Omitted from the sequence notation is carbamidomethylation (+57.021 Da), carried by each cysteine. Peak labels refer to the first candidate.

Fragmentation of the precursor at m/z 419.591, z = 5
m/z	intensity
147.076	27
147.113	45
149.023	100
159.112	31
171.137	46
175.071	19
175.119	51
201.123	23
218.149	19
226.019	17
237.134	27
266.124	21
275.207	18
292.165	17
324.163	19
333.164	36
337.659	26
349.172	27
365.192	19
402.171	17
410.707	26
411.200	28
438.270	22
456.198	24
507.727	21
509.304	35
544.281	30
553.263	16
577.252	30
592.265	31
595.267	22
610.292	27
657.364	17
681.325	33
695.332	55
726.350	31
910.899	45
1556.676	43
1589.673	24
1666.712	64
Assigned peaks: y14-NH3 = 1666.712, y1 = 147.113, y15++ = 910.899, y4 = 509.304, b4 = 411.200, a2 = 147.076, y3 = 438.270, y8++ = 507.727, SVH internal = 324.163, b2 = 175.071, VHQ internal = 365.192, y2 = 275.207
Possible peptides:
1) SSVHQPGSHYCQGCAYKK (near certain)
PTMs: only the fixed ones; Elemental formula: C88H132N28O28S2; Monoisotopic mass: 2092.9207 Da; Share of listed intensity explained: 29%; Bonds covered: 8 of 17; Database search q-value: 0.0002; Observed mass: 2092.919 Da

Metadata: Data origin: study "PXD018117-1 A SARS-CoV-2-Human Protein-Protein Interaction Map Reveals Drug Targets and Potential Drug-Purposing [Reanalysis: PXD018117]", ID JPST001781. enzyme=trypsin. Instrument for these spectra: Q Exactive Plus.